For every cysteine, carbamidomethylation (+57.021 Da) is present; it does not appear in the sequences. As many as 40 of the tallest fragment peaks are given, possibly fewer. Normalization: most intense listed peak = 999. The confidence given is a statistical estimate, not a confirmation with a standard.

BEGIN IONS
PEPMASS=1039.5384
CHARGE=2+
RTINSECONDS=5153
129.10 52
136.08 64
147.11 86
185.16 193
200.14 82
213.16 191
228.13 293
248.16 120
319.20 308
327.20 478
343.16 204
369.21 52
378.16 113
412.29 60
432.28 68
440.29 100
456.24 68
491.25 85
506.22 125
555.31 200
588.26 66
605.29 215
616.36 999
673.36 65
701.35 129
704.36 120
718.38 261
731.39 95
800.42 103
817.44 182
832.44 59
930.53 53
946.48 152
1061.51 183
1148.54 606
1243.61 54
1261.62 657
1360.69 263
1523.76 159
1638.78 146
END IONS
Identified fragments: 147.11 y1 +K, 248.16 y2 +T, 319.20 y3 +A, 432.28 y4 +I, 616.36 y6 +PS, 731.39 y7 +D, 832.44 y8 +T, 946.48 y9 +N, 1061.51 y10 +D, 1148.54 y11 +S, 1261.62 y12 +L, 1360.69 y13 +V, 1523.76 y14 +Y, 1638.78 y15 +D, 213.16 b2 +VI, 327.20 b3 +N, 440.29 b4 +L, 555.31 b5 +D, 718.38 b6 +Y, 817.44 b7 +V, 930.53 b8 +L, 129.10 y1-H2O, 1243.61 y12-H2O, 701.35 b6-NH3, 800.42 b7-NH3, 185.16 a2, 412.29 a4, 200.14 int. IN-CO, 228.13 int. IN, 343.16 int. NLD, 369.21 int. PSIA, 378.16 int. DYV, 456.24 int. INLD, 491.25 int. LDYV, 506.22 int. NLDY, 136.08 immonium Y
Suggested sequence: VINLDYVLSDNTDPSIATK [very high, 99%]
PTMs: none; Elemental formula: C91H148N22O33; Monoisotopic mass: 2077.0579 Da; Precursor error: +2.1 ppm; Intensity explained: 94%; Bonds covered: 16 of 18; Protein: O-methyltransferase domain-containing protein (AXG93_1474s1040, A0A176WA84); Protein positions: 292-310; Measured neutral mass: 2077.062 Da; Order not shown by the fragments: V1-I2, P14-S15

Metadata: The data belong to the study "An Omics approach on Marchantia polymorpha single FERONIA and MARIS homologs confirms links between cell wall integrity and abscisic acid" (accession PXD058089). In terms of species, the sample is from Marchantia polymorpha. Protein digestion was performed with trypsin. Precursors were fragmented using HCD; instrument: Q Exactive Plus.